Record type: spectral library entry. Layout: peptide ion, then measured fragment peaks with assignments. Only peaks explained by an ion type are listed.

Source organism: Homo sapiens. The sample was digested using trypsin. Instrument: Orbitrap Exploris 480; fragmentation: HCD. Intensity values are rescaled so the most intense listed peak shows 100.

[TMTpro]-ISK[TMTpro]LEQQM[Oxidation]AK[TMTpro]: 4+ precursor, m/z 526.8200
305.2137 <33> <whole tag>
418.2981 <25> <b1>
451.3190 <70> <y1>
469.3194 <100> <b3^2+>
499.2513 <6> <int. LEQQ>
505.3333 <6> <b2>
510.8209 <5> <p-CH4SO^4+>
522.3568 <53> <y2>
590.3821 <73> <b5^2+>
605.3937 <16> <y3-CH4SO>
654.4108 <28> <b6^2+>
669.3916 <15> <y3>
P(correct): 99%

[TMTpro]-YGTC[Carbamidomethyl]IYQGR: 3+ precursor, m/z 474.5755
112.0867 <4> <immonium R-NH3>
136.0754 <26> <immonium Y>
158.0921 <13> <y1-NH3>
175.1185 <18> <y1>
232.1399 <14> <y2>
246.1265 <20> <int. C[Carbamidomethyl]I-CO>
262.0849 <4> <int. TC[Carbamidomethyl]>
274.1214 <4> <int. C[Carbamidomethyl]I>
292.1286 <9> <int. YQ>
305.2138 <9> <whole tag>
343.1717 <9> <y3-NH3>
360.1983 <23> <y3>
440.2818 <47> <a1>
497.3046 <3> <a2>
506.2343 <6> <y4-NH3>
523.2611 <100> <y4>
525.2979 <62> <b2>
598.3508 <8> <a3>
608.3348 <19> <b3-H2O>
619.3173 <3> <y5-NH3>
626.3455 <16> <b3>
636.3450 <50> <y5>
758.3798 <4> <a4>
768.3672 <3> <b4-H2O>
779.3482 <3> <y6-NH3>
786.3751 <6> <b4>
796.3751 <28> <y6>
P(correct): 95%

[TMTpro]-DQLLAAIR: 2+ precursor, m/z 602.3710
158.0919 <11> <y1-NH3>
175.1183 <68> <y1>
271.1755 <10> <y2-NH3>
288.2020 <5> <y2>
305.2134 <6> <whole tag>
342.2124 <6> <y3-NH3>
359.2390 <6> <y3>
420.2400 <19> <b1>
430.2757 <8> <y4>
543.3595 <7> <y5>
548.2983 <24> <b2>
633.3875 <5> <a3>
656.4433 <7> <y6>
661.3820 <49> <b3>
767.4746 <7> <y7-NH3>
774.4655 <21> <b4>
784.5013 <100> <y7>
845.5021 <25> <b5>
916.5388 <24> <b6>
P(correct): 99%

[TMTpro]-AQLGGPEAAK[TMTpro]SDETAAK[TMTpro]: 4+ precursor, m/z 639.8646
145.0968 <5> <int. TA-CO>
155.0811 <8> <int. GP>
173.0914 <3> <int. TA>
199.1071 <11> <int. PE-CO>
203.0657 <3> <int. SD>
227.1019 <33> <int. PE>
284.1233 <12> <int. GPE>
298.1389 <12> <int. PEA>
305.2135 <16> <whole tag>
341.1446 <5> <int. GGPE>
348.2557 <3> <a1>
376.2505 <17> <b1>
451.3186 <39> <y1>
476.3137 <4> <a2>
504.3091 <48> <b2>
504.3439 <8> <y2-H2O>
522.3555 <56> <y2>
575.3821 <8> <y3-H2O>
589.3974 <5> <a3>
593.3924 <24> <y3>
617.3924 <25> <b3>
635.3664 <5> <p-H2O^4+>
674.4138 <44> <b4>
694.4399 <16> <y4>
703.4411 <4> <a5>
704.4257 <3> <int. EAAK[TMTpro]>
706.4034 <8> <int. AK[TMTpro]SD>
714.4089 <3> <b5-NH3>
729.4246 <11> <y8^2+>
731.4351 <100> <b5>
764.4064 <3> <int. K[TMTpro]SDE>
764.9427 <12> <y9^2+>
766.4559 <13> <b10^2+>
800.4609 <10> <y10^2+>
805.4716 <4> <y5-H2O>
823.4827 <8> <y5>
864.9817 <3> <y11^2+>
867.4848 <4> <b12^2+>
913.5090 <4> <y12^2+>
938.5081 <5> <y6>
957.5299 <7> <b7>
1007.5308 <5> <y7-H2O>
1025.5409 <9> <y7>
P(correct): 99%

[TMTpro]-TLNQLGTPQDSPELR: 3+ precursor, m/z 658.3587
159.0761 <9> <int. GT>
175.1187 <39> <y1>
198.1234 <7> <int. PQ-CO>
226.1183 <16> <int. PQ>
227.1025 <10> <int. PE>
228.1338 <10> <int. LN>
243.1085 <6> <int. NQ>
288.2026 <46> <y2>
305.2138 <19> <whole tag>
341.1444 <10> <int. PQD>
406.2614 <69> <b1>
428.1764 <5> <int. PQDS>
462.7243 <11> <y8-NH3^2+>
471.2372 <27> <y8^2+>
491.3498 <5> <a2>
497.2699 <6> <y4-NH3>
501.3351 <6> <b2-H2O>
514.2975 <18> <y4>
519.3451 <65> <b2>
601.3289 <71> <y5>
605.3929 <7> <a3>
615.3804 <6> <b3-H2O>
633.3880 <77> <b3>
716.3560 <43> <y6>
733.4528 <16> <a4>
744.4218 <6> <b4-NH3>
761.4459 <100> <b4>
826.4029 <6> <y7-H2O>
827.3888 <15> <y7-NH3>
844.4144 <30> <y7>
874.5297 <15> <b5>
924.4470 <7> <y8-NH3>
931.5533 <15> <b6>
941.4669 <99> <y8>
1032.5999 <6> <b7>
1081.5253 <23> <y10-H2O>
1099.5369 <33> <y10>
1194.6105 <6> <y11-H2O>
P(correct): 99%